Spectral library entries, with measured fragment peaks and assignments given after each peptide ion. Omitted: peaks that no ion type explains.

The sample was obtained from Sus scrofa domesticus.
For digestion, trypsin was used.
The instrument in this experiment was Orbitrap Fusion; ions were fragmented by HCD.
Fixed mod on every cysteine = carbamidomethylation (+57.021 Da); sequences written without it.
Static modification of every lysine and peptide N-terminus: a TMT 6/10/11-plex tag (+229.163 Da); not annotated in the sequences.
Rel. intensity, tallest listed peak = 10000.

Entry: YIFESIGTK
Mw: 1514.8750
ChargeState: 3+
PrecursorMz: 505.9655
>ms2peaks
102.055 ... 581 <Imm-E>
120.081 ... 10000 <Imm-F>
171.113 ... 1162 <internal IG>
230.170 ... 5308 <cleaved tag>
258.671 ... 1035 <y(3)-H2O²⁺>
365.239 ... 919 <a(1)>
376.276 ... 5298 <y(1)>
393.234 ... 3894 <b(1)>
477.323 ... 6035 <y(2)>
516.334 ... 3320 <y(3)-H2O>
534.345 ... 7021 <y(3)>
625.391 ... 635 <a(3)>
653.386 ... 3770 <b(3)>
754.434 ... 953 <a(4)>
782.428 ... 3838 <b(4)>
851.450 ... 2235 <b(5)-H2O>
869.460 ... 1943 <b(5)>
Confidence in the match: confident, 99%

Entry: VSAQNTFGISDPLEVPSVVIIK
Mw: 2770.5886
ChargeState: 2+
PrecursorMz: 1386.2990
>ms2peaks
120.081 ... 1087 <Imm-F>
230.170 ... 10000 <cleaved tag>
266.149 ... 1408 <internal VPS-H2O>
284.161 ... 1077 <internal VPS>
301.243 ... 1469 <a(1)>
329.238 ... 3278 <b(1)>
340.186 ... 2448 <internal PLE>
376.275 ... 9241 <y(1)>
383.230 ... 1592 <internal VPSV>
416.269 ... 2094 <b(2)>
439.254 ... 1222 <internal PLEV>
487.306 ... 3159 <b(3)>
489.360 ... 6200 <y(2)>
602.442 ... 4521 <y(3)>
615.366 ... 2321 <b(4)>
701.512 ... 2453 <y(4)>
729.408 ... 4376 <b(5)>
802.456 ... 1501 <a(6)>
812.444 ... 1208 <b(6)-H2O>
830.455 ... 3174 <b(6)>
949.528 ... 1182 <a(7)>
977.530 ... 2564 <b(7)>
984.664 ... 9782 <y(7)>
1034.541 ... 4495 <b(8)>
1083.723 ... 1340 <y(8)>
1147.631 ... 1951 <b(9)>
1349.683 ... 3003 <b(11)>
1422.906 ... 1659 <y(11)>
Confidence in the match: confident, 99%

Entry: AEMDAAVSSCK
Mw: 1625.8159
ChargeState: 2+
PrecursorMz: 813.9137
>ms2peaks
230.170 ... 10000 <cleaved tag>
273.213 ... 1157 <a(1)>
301.207 ... 2217 <b(1)>
376.276 ... 2149 <y(1)>
402.255 ... 911 <a(2)>
430.249 ... 3248 <b(2)>
533.291 ... 748 <a(3)>
536.305 ... 1216 <y(2)>
561.289 ... 782 <b(3)>
623.337 ... 1801 <y(3)>
676.317 ... 6217 <b(4)>
710.369 ... 3320 <y(4)>
747.354 ... 2521 <b(5)>
805.398 ... 706 <precursor-NH3²⁺>
809.437 ... 1916 <y(5)>
818.389 ... 3644 <b(6)>
880.475 ... 1370 <y(6)>
917.458 ... 2756 <b(7)>
951.510 ... 3644 <y(7)>
1004.488 ... 1230 <b(8)>
1066.538 ... 949 <y(8)>
1197.574 ... 867 <y(9)>
Confidence in the match: confident, 99%

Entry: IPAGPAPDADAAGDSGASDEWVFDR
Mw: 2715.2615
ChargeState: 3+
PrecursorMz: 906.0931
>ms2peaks
120.080 ... 935 <Imm-F>
175.119 ... 2835 <y(1)>
230.170 ... 5585 <cleaved tag>
244.092 ... 1085 <internal AGD>
284.124 ... 2066 <internal APD>
315.259 ... 1634 <a(1)>
343.254 ... 4846 <b(1)>
394.208 ... 897 <internal PAGPA>
399.151 ... 5963 <internal PDAD>
437.214 ... 1655 <y(3)>
470.186 ... 1330 <internal PDADA>
511.344 ... 1361 <b(3)>
536.282 ... 1214 <y(4)>
568.365 ... 3939 <b(4)>
708.459 ... 2120 <a(6)>
722.361 ... 1648 <y(5)>
736.455 ... 10000 <b(6)>
851.406 ... 1392 <y(6)>
966.424 ... 964 <y(7)>
1053.461 ... 1874 <y(8)>
1181.517 ... 934 <y(10)>
Confidence in the match: confident, 99%